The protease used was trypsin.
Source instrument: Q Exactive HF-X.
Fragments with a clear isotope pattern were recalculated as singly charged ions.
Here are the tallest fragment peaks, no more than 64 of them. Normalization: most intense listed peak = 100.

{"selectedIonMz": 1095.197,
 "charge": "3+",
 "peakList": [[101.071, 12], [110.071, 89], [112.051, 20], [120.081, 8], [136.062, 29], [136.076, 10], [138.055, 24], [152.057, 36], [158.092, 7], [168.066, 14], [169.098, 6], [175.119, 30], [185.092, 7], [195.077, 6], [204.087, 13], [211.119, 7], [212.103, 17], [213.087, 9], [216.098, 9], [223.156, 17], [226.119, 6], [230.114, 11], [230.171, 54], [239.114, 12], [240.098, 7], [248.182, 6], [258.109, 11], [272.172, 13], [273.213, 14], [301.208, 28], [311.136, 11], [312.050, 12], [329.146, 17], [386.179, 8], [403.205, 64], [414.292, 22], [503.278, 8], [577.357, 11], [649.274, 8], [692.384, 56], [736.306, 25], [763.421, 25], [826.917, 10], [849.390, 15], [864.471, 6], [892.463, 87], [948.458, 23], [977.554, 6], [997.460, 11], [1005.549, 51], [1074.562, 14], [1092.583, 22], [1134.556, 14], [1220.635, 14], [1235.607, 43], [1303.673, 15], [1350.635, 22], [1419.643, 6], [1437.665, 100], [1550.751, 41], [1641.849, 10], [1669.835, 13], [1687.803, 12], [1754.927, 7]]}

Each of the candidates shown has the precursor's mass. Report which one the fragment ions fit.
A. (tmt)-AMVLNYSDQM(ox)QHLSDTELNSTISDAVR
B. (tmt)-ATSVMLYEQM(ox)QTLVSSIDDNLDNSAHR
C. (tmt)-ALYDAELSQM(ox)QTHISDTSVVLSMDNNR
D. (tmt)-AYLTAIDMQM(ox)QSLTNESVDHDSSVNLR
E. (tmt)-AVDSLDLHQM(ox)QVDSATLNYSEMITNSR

C
Series b and y, matched ions: 2 for A, 2 for B, 21 for C, 4 for D and 2 for E.

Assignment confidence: 99%
Fragment assignments:
  101.07 immonium Q
  110.07 immonium H
  136.08 immonium Y
  158.09 y(1)-NH3
  175.12 y(1)
  211.12 internal TH-CO
  212.10 internal QT-H2O
  216.10 internal SQ
  230.11 internal QT
  230.17 tag ion
  239.11 internal TH
  273.21 a(1)
  301.21 b(1)
  386.18 y(3)-NH3
  403.21 y(3)
  414.29 b(2)
  577.36 b(3)
  649.27 y(5)
  692.38 b(4)
  736.31 y(6)
  763.42 b(5)
  849.39 y(7)
  864.47 a(6)
  892.46 b(6)
  948.46 y(8)
  977.55 a(7)
  1005.55 b(7)
  1074.56 b(8)-H2O
  1092.58 b(8)
  1134.56 y(10)
  1220.64 b(9)
  1235.61 y(11)
  1303.67 b(10)-CH4SO
  1350.64 y(12)
  1419.64 y(13)-H2O
  1437.67 y(13)
  1550.75 y(14)
  1669.84 b(13)-CH4SO
  1687.80 y(15)